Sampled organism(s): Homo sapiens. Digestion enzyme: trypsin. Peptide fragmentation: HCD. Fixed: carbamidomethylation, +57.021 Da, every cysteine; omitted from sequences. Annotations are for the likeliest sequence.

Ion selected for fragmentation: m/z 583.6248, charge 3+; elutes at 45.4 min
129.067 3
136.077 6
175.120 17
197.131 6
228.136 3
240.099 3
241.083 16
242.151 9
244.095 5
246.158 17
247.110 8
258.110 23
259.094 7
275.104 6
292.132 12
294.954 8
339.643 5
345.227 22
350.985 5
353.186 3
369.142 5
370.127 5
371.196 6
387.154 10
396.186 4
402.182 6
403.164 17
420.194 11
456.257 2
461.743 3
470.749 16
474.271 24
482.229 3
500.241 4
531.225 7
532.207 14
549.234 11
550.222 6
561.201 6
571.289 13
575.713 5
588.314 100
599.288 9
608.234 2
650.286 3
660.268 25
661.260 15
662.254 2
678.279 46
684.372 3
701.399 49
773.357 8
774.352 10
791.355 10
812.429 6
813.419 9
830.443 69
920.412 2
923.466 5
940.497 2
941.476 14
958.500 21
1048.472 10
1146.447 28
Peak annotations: 175.120 is y1 | 246.158 is y2 | 345.227 is y3 | 474.271 is y4 | 588.314 is y5 | 701.399 is y6 | 830.443 is y7 | 958.500 is y8 | 292.132 is b2 | 420.194 is b3 | 549.234 is b4 | 678.279 is b5 | 791.355 is b6 | 1048.472 is b8 | 456.257 is y4-H2O | 571.289 is y5-NH3 | 684.372 is y6-NH3 | 812.429 is y7-H2O | 813.419 is y7-NH3 | 940.497 is y8-H2O | 941.476 is y8-NH3 | 470.749 is y8-H2O++ | 275.104 is b2-NH3 | 402.182 is b3-H2O | 403.164 is b3-NH3 | 531.225 is b4-H2O | 532.207 is b4-NH3 | 660.268 is b5-H2O | 773.357 is b6-H2O | 650.286 is a5 | 228.136 is int(LN) | 240.099 is int(QE-H2O) | 241.083 is int(EE-H2O) | 242.151 is int(IQ) | 244.095 is int(NE) | 258.110 is int(QE) | 259.094 is int(EE) | 353.186 is int(EIQ-H2O) | 369.142 is int(QEE-H2O) | 371.196 is int(EIQ) | 387.154 is int(QEE) | 500.241 is int(QEEI) | 550.222 is int(YQEE) | 136.077 is immonium Y
Top candidate: QYQEEIQELNEVAR
Confidence: very high
Mods: none; Mass error: +8.5 ppm; Intensity explained: 84%; Precursor neutral mass: 1747.853 Da